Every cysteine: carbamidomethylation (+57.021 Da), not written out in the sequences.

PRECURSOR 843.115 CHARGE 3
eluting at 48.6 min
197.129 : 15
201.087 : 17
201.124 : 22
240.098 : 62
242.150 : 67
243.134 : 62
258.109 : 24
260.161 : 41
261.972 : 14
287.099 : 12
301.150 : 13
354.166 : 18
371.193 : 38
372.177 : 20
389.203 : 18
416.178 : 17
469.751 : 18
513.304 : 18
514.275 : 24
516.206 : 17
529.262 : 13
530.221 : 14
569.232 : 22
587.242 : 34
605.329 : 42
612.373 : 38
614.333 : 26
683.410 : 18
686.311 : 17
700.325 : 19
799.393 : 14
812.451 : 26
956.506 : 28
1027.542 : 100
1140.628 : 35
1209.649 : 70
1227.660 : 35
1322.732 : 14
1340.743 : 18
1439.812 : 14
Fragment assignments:
ion	m/z
int(AE)	201.087
int(IS)	201.124
int(EQ-H2O)	240.098
y2-H2O	242.150
y2-NH3	243.134
int(EQ)	258.109
y2	260.161
int(GGGD)	287.099
int(SAAA)	301.150
y3-H2O	371.193
y3-NH3	372.177
y3	389.203
b10-H2O²⁺	469.751
b5	513.304
b11²⁺	514.275
b13-H2O²⁺	605.329
b6	612.373
b13²⁺	614.333
b7	683.410
b8	812.451
b10	956.506
b11	1027.542
b12	1140.628
b13-H2O	1209.649
b13	1227.660
b14-H2O	1322.732
b14	1340.743
b15	1439.812
Putative peptide: KIAEAVAESGAISIVGGGDSAAAIEQL (confidence 90%)
Modifications: none; Share of listed intensity explained: 81%; Bonds covered: 12 of 26; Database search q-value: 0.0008; From protein: Phosphoglycerate kinase (pgk, L7VTZ3); Neutral mass: 2526.323 Da; Cleavage: one end was not made by the enzyme

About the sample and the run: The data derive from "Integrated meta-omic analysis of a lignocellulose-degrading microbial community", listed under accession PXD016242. Sample conditions: organism: SEM1b microbial consortium (Ruminiclostridium thermocellum, Coprothermobacter proteolyticus, Methanothermobacter thermautotrophicus and others); material: cells from culture; medium: spruce cellulose medium; time: 38 h. The proteins had been digested by trypsin. The fragmentation method was HCD, and the measurements were made on Q Exactive.